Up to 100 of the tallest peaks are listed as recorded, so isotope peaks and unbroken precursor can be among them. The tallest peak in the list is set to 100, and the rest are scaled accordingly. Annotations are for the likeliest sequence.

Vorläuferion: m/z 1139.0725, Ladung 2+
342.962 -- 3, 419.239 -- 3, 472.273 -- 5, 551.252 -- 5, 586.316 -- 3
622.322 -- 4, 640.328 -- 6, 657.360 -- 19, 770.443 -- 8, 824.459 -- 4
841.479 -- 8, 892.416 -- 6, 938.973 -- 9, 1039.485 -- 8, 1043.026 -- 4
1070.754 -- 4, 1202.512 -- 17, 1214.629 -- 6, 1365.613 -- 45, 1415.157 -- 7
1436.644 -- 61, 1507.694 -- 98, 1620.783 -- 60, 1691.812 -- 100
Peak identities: 419.239 y3+ | 892.416 y8+ | 1039.485 y9+ | 1365.613 y11+ | 1436.644 y12+ | 1507.694 y13+ | 1620.783 y14+ | 1691.812 y15+ | 938.973 y16++ | 586.316 b5+ | 657.360 b6+ | 770.443 b7+ | 841.479 b8+ | 472.273 y4-H2O+ | 640.328 b6-NH3+ | 824.459 b8-NH3+
Rank 1: SELAK[Carbamidomethyl]ALAAYYFGSEEAMIR
P(correct): 30%
Other contenders: [Carbamidomethyl]-SELAKALAAYYFGSEEAMIR - 5%; something unlisted - 65%
These differ only in where the modification sits.
Precursor neutral mass: 2276.130 Da

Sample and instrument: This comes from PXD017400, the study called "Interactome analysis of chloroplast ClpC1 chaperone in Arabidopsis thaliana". The analysed material came from Arabidopsis thaliana. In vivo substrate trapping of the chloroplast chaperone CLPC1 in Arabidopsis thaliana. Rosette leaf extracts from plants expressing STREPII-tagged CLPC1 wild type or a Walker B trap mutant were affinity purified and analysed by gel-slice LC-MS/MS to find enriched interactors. Recorded for this sample: material: rosette leaf, StrepTactin affinity eluate. Proteins were digested with trypsin. These spectra were measured on Q Exactive.